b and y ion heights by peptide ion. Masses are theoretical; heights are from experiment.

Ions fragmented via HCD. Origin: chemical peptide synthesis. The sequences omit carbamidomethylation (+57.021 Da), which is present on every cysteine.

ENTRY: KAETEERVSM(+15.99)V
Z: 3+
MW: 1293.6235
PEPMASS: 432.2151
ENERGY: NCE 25
ProductMz,RA,label
589.280,100,b(10)++
515.762,36,b(9)++
118.086,11,y(1)
472.246,10,b(8)++
422.712,5,b(7)++
559.272,3,b(5)
265.122,2,y(2)
280.140,2,b(5)++
430.230,1,b(4)

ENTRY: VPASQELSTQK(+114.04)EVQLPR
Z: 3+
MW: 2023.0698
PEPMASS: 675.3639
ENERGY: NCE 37
ProductMz,RA,label
741.425,100,y(6)
612.383,75,y(5)
272.172,70,y(2)
513.314,61,y(4)
983.563,55,y(7)
385.256,33,y(3)
175.119,29,y(1)
1299.702,29,y(10)
197.128,23,b(2)
1111.622,16,y(8)
1212.670,14,y(9)
612.299,13,b(6)
725.383,11,b(7)
1412.786,11,y(11)
268.166,5,b(3)
483.256,4,b(5)
812.415,4,b(8)
1541.828,4,y(12)
355.198,3,b(4)

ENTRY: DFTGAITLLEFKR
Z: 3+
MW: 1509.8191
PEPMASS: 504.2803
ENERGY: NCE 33
ProductMz,RA,label
906.541,100,y(7)
692.409,83,y(5)
175.119,68,y(1)
579.325,64,y(4)
805.493,47,y(6)
624.869,45,y(11)++
574.345,37,y(10)++
263.103,35,b(2)
450.282,30,y(3)
453.774,30,y(7)++
510.316,27,y(8)++
545.835,15,y(9)++
1019.625,15,y(8)
346.708,12,y(5)++
403.250,9,y(6)++
303.214,7,y(2)
364.150,5,b(3)
225.645,4,y(3)++
1090.662,4,y(9)
1147.683,3,y(10)
290.166,1,y(4)++

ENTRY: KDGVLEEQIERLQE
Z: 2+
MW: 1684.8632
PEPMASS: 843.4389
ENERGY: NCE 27
ProductMz,RA,label
769.912,100,b(13)++
1173.575,70,y(9)
1286.659,67,y(10)
1044.532,64,y(8)
244.129,56,b(2)
915.489,45,y(7)
545.304,37,y(4)
674.347,35,y(5)
787.431,33,y(6)
513.303,32,b(5)
400.219,30,b(4)
642.346,26,b(6)
705.883,26,b(12)++
649.341,25,b(11)++
1442.749,22,y(12)
771.388,19,b(7)
899.447,16,b(8)
1557.776,16,y(13)
276.119,13,y(2)
1012.531,11,b(9)
1141.573,11,b(10)
389.203,10,y(3)
301.151,7,b(3)
1385.727,7,y(11)
1410.759,7,b(12)
148.060,3,y(1)

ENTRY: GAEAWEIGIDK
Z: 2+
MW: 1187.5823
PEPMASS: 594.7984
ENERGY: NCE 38
ProductMz,RA,label
432.245,100,y(4)
129.066,89,b(2)
262.140,80,y(2)
545.329,73,y(5)
258.108,52,b(3)
674.372,50,y(6)
860.451,44,y(7)
931.488,26,y(8)
147.113,23,y(1)
375.224,19,y(3)
329.146,13,b(4)
1060.531,5,y(9)
515.225,4,b(5)
644.267,2,b(6)
430.729,1,y(7)++

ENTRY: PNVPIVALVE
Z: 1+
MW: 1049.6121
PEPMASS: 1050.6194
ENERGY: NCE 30
ProductMz,RA,label
311.171,100,b(3)
212.103,51,b(2)
521.308,40,b(5)
691.414,39,b(7)
620.377,35,b(6)
804.498,25,b(8)
740.455,15,y(7)
408.224,13,b(4)

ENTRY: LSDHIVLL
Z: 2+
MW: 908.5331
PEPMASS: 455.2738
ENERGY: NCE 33
ProductMz,RA,label
566.293,100,b(5)
665.362,96,b(6)
453.209,70,b(4)
132.102,59,y(1)
245.186,28,y(2)
778.446,14,b(7)
201.123,4,b(2)
283.650,1,b(5)++